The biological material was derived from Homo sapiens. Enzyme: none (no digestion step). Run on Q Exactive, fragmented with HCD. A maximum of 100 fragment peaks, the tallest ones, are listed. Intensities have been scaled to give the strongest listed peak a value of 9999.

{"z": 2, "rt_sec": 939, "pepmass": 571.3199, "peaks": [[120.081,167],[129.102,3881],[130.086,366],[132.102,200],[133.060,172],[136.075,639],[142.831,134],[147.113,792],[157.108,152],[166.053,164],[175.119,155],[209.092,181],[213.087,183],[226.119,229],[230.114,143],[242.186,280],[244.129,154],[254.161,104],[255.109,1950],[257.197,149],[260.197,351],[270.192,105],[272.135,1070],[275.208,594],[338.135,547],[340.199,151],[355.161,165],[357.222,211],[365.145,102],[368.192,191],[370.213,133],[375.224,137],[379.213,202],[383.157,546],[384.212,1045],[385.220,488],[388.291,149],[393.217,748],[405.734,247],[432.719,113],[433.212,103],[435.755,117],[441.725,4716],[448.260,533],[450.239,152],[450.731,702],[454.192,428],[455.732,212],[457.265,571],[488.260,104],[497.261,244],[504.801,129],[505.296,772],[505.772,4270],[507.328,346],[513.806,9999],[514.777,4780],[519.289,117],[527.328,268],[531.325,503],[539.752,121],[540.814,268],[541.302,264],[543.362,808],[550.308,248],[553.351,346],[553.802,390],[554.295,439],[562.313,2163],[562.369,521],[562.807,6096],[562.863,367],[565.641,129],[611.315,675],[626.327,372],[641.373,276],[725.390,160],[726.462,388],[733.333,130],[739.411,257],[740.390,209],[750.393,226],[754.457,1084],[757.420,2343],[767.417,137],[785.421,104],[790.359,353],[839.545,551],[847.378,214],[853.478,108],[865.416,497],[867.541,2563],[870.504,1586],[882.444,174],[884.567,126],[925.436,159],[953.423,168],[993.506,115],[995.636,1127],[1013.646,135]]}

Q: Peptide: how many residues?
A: It has 9 residues.

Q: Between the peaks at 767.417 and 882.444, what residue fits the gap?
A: The distance between the peaks is 115.027, which fits the residue mass of aspartate (D), 115.027.

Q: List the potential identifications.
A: DRIPERDKL
Confidence: 0.99
Could also be: -

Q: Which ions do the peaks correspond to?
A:
m/z 132.102: y1
m/z 242.186: y2-H2O
m/z 244.129: int DK
m/z 255.109: b2-NH3
m/z 260.197: y2
m/z 270.192: int RI
m/z 272.135: b2
m/z 357.222: a3
m/z 368.192: b3-NH3
m/z 370.213: y6-H2O²⁺
m/z 375.224: y3
m/z 379.213: y6²⁺
m/z 384.212: b6²⁺
m/z 385.220: b3
m/z 432.719: b7-H2O²⁺
m/z 433.212: b7-NH3²⁺
m/z 435.755: y7²⁺
m/z 441.725: b7²⁺
m/z 497.261: b8-NH3²⁺
m/z 504.801: y8-H2O²⁺
m/z 505.296: y8-NH3²⁺
m/z 505.772: b8²⁺
m/z 513.806: y8²⁺
m/z 531.325: y4
m/z 562.313: precursor-H2O²⁺
m/z 562.807: precursor-NH3²⁺
m/z 611.315: b5
m/z 626.327: int PERDK
m/z 739.411: y6-H2O
m/z 740.390: y6-NH3
m/z 750.393: b6-NH3
m/z 757.420: y6
m/z 767.417: b6
m/z 853.478: y7-NH3
m/z 865.416: b7-NH3
m/z 870.504: y7
m/z 882.444: b7
m/z 993.506: b8-NH3

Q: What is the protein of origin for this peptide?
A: Regulator of nonsense transcripts 3B (UPF3B, Q9BZI7), residues 254 to 262.

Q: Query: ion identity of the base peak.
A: The m/z 513.806 peak is y8²⁺, meaning the last 8 residues (RIPERDKL), charge 2+.

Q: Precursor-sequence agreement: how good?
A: +0.1 ppm, based on a calculated m/z of 571.3198.

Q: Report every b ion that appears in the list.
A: b2, b3, b5, b6, b7 and b8.